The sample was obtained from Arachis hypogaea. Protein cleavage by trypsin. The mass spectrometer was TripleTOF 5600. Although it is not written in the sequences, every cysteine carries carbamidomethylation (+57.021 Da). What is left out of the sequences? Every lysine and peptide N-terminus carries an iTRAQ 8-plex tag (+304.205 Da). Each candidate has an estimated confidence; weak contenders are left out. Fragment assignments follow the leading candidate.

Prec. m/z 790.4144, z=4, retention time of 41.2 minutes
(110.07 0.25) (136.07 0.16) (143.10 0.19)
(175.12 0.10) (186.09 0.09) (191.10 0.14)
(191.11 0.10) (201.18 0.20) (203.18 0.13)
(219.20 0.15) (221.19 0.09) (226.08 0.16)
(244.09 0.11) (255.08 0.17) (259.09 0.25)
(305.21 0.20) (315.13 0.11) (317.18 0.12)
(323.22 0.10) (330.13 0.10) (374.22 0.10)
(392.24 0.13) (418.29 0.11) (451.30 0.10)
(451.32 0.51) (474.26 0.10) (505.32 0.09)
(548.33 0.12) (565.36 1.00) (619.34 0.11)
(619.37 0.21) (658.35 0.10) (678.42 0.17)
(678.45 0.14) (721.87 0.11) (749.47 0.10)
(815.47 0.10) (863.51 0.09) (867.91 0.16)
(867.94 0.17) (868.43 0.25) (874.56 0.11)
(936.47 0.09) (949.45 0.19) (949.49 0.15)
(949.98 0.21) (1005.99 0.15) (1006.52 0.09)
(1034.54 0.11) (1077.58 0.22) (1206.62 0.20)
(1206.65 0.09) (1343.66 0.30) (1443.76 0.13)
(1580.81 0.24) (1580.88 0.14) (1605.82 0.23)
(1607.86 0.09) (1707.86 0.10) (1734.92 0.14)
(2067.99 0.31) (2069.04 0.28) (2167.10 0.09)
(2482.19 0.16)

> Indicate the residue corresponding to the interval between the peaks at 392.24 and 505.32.
The difference is 113.08, which corresponds to leucine or isoleucine (L/I), residue mass 113.08.

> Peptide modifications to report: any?
No, none to report.

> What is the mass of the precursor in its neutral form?
Computed: 3157.628 Da. Method: (m/z − 1.00728) × 4.

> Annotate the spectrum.
110.07: H immonium | 136.07: Y immonium | 186.09: int. NA | 305.21: whole tag | 392.24: b1+ | 451.32: y1+ | 505.32: b2+ | 548.33: y2-NH3+ | 565.36: y2+ | 619.37: b3+ | 678.45: y3+ | 721.87: b10++ | 749.47: y4+ | 815.47: b5+ | 863.51: y5+ | 867.94: b12++ | 949.45: b13++ | 1005.99: b14++ | 1077.58: b7+ | 1206.62: b8+ | 1343.66: b9+ | 1605.82: b11+ | 2067.99: b15+ | 2167.10: b16+

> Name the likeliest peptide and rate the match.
{"SINPVFDEHVYEYLGVENAINK": 0.99}

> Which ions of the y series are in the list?
y1, y2, y3, y4 and y5.

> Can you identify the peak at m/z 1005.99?
m/z 1005.99 represents b14++, namely the first 14 residues (SINPVFDEHVYEYL), charge 2+.

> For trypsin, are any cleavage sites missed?
The peptide contains none.

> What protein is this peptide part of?
argininosuccinate lyase (Ahy_A08g038550, A0A445BTQ3), residues 465 to 486; number of other genes with the same peptide: 1.